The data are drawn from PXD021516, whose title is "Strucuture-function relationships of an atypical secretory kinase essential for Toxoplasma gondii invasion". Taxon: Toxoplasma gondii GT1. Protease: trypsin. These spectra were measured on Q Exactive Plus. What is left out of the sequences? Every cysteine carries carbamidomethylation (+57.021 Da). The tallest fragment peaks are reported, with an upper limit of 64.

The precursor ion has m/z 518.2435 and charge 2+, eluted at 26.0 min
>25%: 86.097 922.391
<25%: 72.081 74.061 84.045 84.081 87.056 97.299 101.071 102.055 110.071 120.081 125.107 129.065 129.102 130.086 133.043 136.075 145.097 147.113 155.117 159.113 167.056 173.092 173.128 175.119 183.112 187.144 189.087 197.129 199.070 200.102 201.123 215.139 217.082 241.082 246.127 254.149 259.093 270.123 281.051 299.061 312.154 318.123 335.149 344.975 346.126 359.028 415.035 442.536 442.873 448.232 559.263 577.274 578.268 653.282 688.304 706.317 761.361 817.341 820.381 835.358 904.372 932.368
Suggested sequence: LSEEELCR, 0.99
Chemical formula: C41H70N12O17S; Mass error: +2.1 ppm; Intensity explained: 67%; Bonds covered: 7 of 7; Source protein: D-3-phosphoglycerate dehydrogenase (TGGT1_239820, A0A125YMY8); Taxon: Toxoplasma gondii; Observed mass: 1034.472 Da; Order not shown by the fragments: none
Annotated peaks: {"y1": 175.119, "y2": 335.149, "y3": 448.232, "y4": 577.274, "y5": 706.317, "y6": 835.358, "y7": 922.391, "b2": 201.123, "y2-NH3": 318.123, "y4-H2O": 559.263, "y5-H2O": 688.304, "y6-H2O": 817.341, "y7-H2O": 904.372, "b2-H2O": 183.112, "b3-H2O": 312.154, "a2": 173.128, "int SE-CO": 189.087, "int SE-H2O": 199.070, "int SE": 217.082, "int EE-H2O": 241.082, "int EE": 259.093, "int SEE": 346.126, "immonium E-H2O": 84.045, "immonium L/I": 86.097, "immonium E": 102.055, "immonium C(cam)": 133.043}